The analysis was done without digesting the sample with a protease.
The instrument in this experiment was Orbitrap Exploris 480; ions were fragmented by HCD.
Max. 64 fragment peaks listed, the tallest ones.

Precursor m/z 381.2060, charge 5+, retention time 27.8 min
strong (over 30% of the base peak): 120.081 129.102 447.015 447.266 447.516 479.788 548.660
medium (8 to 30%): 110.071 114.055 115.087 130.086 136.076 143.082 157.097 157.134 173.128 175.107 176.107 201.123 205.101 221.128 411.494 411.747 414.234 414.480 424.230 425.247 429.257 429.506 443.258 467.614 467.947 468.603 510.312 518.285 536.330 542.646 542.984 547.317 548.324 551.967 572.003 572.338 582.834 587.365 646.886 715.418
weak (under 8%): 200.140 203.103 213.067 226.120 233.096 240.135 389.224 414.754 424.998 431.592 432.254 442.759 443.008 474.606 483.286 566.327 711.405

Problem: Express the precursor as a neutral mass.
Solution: 1900.994 Da, from (m/z − 1.00728) × 5.

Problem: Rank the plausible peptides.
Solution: FTTMEKAGAHLQGGAKRV
Conf.: firm, 99%

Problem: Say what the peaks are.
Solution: Imm-F (120.081); y15 3+ (518.285); y12 2+ (582.834); y16 3+ (551.967); y6 (587.365); y7 (715.418); Imm-H (110.071); y13 2+ (646.886); y11 2+ (547.317); a2 (221.128); y8 2+ (414.754); y9 2+ (483.286); y13 3+ (431.592); y14 3+ (474.606); y14 2+ (711.405)

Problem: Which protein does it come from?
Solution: Glyceraldehyde-3-phosphate dehydrogenase (GAPDH, P04406, Homo sapiens), residues 102 to 119.